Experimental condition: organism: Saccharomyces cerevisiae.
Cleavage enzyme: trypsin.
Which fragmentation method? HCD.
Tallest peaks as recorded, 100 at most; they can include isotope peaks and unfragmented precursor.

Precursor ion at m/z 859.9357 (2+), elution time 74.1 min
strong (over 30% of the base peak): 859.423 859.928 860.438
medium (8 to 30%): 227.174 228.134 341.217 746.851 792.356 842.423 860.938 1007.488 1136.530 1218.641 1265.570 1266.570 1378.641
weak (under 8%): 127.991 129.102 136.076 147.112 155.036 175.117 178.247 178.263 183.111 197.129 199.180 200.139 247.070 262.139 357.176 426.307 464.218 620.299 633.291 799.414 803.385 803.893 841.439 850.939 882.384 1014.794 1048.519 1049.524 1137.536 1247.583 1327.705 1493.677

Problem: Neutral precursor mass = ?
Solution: That works out to 1717.857 Da: (m/z − 1.00728) × 2.

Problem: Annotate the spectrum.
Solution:
m/z 859.928: p^2+
m/z 341.217: b3
m/z 746.851: y13^2+
m/z 1265.570: y11
m/z 227.174: b2
m/z 792.356: y7
m/z 1007.488: y9
m/z 1266.570: y11 iso1
m/z 1136.530: y10
m/z 1378.641: y12
m/z 228.134: int. LN
m/z 199.180: a2
m/z 803.385: y14^2+
m/z 1137.536: y10 iso1
m/z 200.139: int. LN-CO
m/z 620.299: y5
m/z 803.893: y14^2+ iso1
m/z 129.102: y1-H2O
m/z 799.414: b7
m/z 850.939: p-H2O^2+
m/z 147.112: y1
m/z 633.291: y11^2+
m/z 357.176: int. NIE
m/z 262.139: y2

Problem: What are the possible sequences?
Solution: ILNIEESKGDLNMDK [very high]

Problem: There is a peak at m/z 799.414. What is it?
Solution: The m/z 799.414 peak is b7, meaning the first 7 residues (ILNIEES), charge 1+.

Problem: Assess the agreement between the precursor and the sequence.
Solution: The calculated m/z equals 859.9351; accordingly, the error equals +0.7 ppm.